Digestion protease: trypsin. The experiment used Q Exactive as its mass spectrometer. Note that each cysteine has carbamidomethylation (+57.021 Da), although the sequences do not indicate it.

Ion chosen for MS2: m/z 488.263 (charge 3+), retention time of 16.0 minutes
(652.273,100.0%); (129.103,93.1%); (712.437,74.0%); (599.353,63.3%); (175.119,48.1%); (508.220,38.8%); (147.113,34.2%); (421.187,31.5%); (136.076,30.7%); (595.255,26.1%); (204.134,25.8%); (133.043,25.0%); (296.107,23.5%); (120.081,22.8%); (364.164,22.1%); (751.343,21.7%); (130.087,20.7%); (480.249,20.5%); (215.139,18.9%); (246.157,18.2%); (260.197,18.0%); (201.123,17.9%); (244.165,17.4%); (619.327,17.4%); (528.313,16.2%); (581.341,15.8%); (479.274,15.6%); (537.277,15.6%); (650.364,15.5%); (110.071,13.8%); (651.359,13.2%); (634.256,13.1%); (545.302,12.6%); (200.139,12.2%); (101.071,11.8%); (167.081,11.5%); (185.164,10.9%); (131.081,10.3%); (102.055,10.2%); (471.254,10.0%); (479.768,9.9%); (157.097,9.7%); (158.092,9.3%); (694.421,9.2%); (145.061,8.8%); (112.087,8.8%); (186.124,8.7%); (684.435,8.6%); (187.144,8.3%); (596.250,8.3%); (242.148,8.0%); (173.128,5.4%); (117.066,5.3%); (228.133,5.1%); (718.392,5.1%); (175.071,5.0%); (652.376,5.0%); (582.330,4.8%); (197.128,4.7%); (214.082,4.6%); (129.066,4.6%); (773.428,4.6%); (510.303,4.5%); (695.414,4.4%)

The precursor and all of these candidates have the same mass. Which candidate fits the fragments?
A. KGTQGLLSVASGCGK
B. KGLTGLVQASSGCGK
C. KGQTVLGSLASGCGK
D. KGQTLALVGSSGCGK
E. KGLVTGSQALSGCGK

D. b and y ion matches: 6 for A, 7 for B, 6 for C, 12 for D and 6 for E.

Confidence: 0.99
Assigned peaks: 147.113 = y1; 204.134 = y2; 364.164 = y3; 421.187 = y4; 508.220 = y5; 595.255 = y6; 652.273 = y7; 751.343 = y8; 186.124 = b2; 528.313 = b5; 599.353 = b6; 712.437 = b7; 129.103 = y1-H2O; 130.087 = y1-NH3; 634.256 = y7-H2O; 510.303 = b5-H2O; 581.341 = b6-H2O; 582.330 = b6-NH3; 694.421 = b7-H2O; 695.414 = b7-NH3; 117.066 = int(GS-CO); 145.061 = int(GS); 157.097 = int(VG); 175.071 = int(SS); 187.144 = int(TL-CO); 197.128 = int(TL-H2O); 215.139 = int(TL); 101.071 = Q immonium; 133.043 = C(cam) immonium